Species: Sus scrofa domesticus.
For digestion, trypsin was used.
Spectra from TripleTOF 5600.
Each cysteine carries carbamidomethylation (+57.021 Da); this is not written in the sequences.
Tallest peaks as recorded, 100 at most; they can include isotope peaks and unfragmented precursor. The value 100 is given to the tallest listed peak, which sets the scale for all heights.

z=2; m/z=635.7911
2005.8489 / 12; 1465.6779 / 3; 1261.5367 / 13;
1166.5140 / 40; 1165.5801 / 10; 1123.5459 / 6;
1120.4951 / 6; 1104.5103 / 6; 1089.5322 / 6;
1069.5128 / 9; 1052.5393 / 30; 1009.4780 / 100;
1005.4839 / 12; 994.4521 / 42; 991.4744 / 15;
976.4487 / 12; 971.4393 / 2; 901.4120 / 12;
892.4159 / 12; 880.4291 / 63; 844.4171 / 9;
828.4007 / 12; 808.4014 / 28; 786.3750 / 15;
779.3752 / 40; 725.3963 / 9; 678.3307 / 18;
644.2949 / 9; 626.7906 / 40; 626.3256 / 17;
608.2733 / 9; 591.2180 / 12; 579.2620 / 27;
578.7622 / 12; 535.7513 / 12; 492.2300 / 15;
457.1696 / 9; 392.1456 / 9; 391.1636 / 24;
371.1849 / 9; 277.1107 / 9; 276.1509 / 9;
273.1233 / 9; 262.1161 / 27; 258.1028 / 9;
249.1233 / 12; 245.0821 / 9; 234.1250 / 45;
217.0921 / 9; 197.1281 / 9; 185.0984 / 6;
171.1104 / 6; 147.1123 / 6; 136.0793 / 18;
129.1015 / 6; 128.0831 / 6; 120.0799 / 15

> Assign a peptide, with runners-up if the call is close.
NFETTVSSEEK - 0.99

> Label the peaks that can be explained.
147.1123 = y1 +K, 276.1509 = y2 +E, 492.2300 = y4 +SE, 579.2620 = y5 +S, 678.3307 = y6 +V, 779.3752 = y7 +T, 880.4291 = y8 +T, 1009.4780 = y9 +E, 578.7622 = y10 2+ +F, 262.1161 = b2 +NF, 391.1636 = b3 +E, 129.1015 = y1-H2O, 991.4744 = y9-H2O, 234.1250 = a2, 626.7906 = prec-H2O 2+, 120.0799 = immonium F

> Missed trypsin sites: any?
No missed sites.

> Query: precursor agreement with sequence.
A theoretical m/z of 635.7935 puts the error at -3.8 ppm.

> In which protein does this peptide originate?
Fibrous sheath interacting protein 2 (FSIP2, A0A8W4FAN8), residues 3478 to 3488 (not unique: other genes encoding it, 2).

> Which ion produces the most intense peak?
m/z 1009.4780, ion y9, the last 9 residues (ETTVSSEEK), charge 1+.